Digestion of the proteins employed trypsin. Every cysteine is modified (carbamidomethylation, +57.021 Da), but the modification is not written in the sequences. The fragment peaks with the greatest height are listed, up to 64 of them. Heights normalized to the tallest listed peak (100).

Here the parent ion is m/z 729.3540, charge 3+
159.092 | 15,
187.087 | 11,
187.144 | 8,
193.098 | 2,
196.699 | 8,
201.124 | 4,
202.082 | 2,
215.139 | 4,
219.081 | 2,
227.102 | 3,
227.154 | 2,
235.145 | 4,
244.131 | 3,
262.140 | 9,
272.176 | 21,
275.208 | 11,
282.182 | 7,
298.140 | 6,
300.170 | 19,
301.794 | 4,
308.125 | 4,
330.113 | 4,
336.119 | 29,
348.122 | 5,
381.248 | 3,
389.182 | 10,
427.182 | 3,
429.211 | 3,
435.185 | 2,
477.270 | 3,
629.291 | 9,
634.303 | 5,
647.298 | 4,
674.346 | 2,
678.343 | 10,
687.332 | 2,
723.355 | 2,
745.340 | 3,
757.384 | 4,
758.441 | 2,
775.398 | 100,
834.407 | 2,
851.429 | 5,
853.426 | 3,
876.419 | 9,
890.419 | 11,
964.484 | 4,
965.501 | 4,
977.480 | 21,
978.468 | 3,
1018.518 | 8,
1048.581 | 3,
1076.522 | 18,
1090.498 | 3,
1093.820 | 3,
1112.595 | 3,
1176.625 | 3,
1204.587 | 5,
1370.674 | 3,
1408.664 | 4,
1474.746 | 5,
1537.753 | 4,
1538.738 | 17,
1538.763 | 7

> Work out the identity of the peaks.
262.140 [y2], 678.343 [y6], 775.398 [y7], 890.419 [y8], 1018.518 [y9], 1204.587 [y10], 1408.664 [y12], 1537.753 [y13], 876.419 [y15^2], 336.119 [b3], 435.185 [b4], 244.131 [y2-H2O], 757.384 [y7-H2O], 308.125 [a3], 723.355 [precursor-H2O^3], 187.144 [int TL-CO], 201.124 [int VT], 215.139 [int TL], 477.270 [int YVTL], 629.291 [int PPGYVD], 159.092 [imm W], 1538.763 [y13+i]

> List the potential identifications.
DGYVTLEGFWKDPPGYVDK, high